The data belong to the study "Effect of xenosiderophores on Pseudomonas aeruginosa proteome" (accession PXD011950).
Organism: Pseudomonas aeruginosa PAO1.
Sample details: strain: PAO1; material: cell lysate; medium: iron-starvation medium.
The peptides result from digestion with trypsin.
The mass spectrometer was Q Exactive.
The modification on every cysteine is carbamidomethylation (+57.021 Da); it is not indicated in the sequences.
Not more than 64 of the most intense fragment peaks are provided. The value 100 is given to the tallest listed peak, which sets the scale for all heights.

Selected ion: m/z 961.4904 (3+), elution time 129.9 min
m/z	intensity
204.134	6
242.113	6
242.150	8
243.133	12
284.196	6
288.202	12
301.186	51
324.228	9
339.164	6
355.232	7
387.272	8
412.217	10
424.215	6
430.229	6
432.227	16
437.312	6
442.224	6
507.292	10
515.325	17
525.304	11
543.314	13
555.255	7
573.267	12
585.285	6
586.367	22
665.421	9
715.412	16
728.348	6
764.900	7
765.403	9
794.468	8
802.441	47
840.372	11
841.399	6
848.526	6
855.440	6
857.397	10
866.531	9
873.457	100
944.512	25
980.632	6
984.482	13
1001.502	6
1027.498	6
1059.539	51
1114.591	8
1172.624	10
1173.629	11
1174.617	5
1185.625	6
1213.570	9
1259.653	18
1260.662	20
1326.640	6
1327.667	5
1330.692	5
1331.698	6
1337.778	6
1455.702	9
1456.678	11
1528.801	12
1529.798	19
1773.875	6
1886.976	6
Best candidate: WMNSGPLAGLGEIELEALQPGSSIMPGK
Match probability: 90%
Close rivals: none in contention
Modified residues: none
Molecular formula: C127H204N32O40S2
Calculated mass: 2881.4354 Da
Matched intensity: 38%
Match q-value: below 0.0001
Source protein: Fumarate hydratase class II 2 (fumC2, Q51404)
Location: 291-318
Protein's organism: Pseudomonas aeruginosa
Precursor neutral mass: 2881.449 Da
Ions assigned: [(204.134, "y2"), (242.113, "internal SGP"), (242.150, "internal LAG"), (301.186, "y3"), (355.232, "internal LAGL"), (432.227, "y4"), (573.267, "internal PGSSIM"), (840.372, "b8-NH3"), (855.440, "y9-H2O"), (857.397, "b8"), (873.457, "y9"), (984.482, "y10-NH3"), (1001.502, "y10"), (1027.498, "b10"), (1114.591, "y11"), (1173.629, "y24-H2O++"), (1185.625, "y12"), (1213.570, "b12"), (1326.640, "b13"), (1455.702, "b14")]